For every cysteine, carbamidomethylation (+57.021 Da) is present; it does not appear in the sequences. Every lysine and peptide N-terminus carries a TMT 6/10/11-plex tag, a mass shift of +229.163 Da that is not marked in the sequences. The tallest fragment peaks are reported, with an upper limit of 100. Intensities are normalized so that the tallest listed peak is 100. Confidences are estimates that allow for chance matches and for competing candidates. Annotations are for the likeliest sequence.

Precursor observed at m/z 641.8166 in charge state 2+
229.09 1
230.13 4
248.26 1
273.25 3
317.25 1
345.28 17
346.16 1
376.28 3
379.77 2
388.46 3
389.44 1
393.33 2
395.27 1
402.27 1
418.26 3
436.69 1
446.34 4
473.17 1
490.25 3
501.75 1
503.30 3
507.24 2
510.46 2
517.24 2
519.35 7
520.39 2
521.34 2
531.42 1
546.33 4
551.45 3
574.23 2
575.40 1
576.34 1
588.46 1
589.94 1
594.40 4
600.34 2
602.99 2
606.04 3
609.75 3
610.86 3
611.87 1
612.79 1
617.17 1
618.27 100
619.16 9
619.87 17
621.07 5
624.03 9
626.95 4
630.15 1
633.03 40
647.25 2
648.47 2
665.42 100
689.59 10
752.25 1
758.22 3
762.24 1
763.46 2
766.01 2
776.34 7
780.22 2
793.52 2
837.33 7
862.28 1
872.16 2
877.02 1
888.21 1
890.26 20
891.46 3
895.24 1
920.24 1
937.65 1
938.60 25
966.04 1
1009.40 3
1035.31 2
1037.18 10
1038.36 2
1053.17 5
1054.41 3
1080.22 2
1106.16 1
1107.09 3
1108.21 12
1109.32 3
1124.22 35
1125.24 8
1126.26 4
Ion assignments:
393.33: y3
594.40: y5
665.42: y6
837.33: y8
938.60: y9
345.28: b1
446.34: b2
503.30: b3
618.27: b4
689.59: b5
776.34: b6
890.26: b7
376.28: y3-NH3
490.25: y4-NH3
647.25: y6-H2O
648.47: y6-NH3
600.34: b4-H2O
418.26: a2
633.03: prec-H2O(2+)
619.16: b4 13C
What it could be:
- DTGDASNFAR (confidence 0.99)
Chemical formula: C50[13C]4H84N15[15N]O20
Calculated monoisotopic mass: 1281.6152 Da
Error: +2.7 ppm
Matched intensity: 62%
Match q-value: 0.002
Source protein: Pancreatic triacylglycerol lipase (PNLIP, P16233)
Location: 345-354
Protein's organism: Homo sapiens
Observed mass: 1281.619 Da
Residues whose order the peaks leave open: F8-R10

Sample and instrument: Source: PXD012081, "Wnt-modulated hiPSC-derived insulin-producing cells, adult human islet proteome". Sample: Homo sapiens. Peptides were generated by digestion with trypsin. The measurements used Orbitrap Fusion as the mass spectrometer and CID for fragmentation. Fragments were measured at unit resolution, so match them within 0.5 m/z.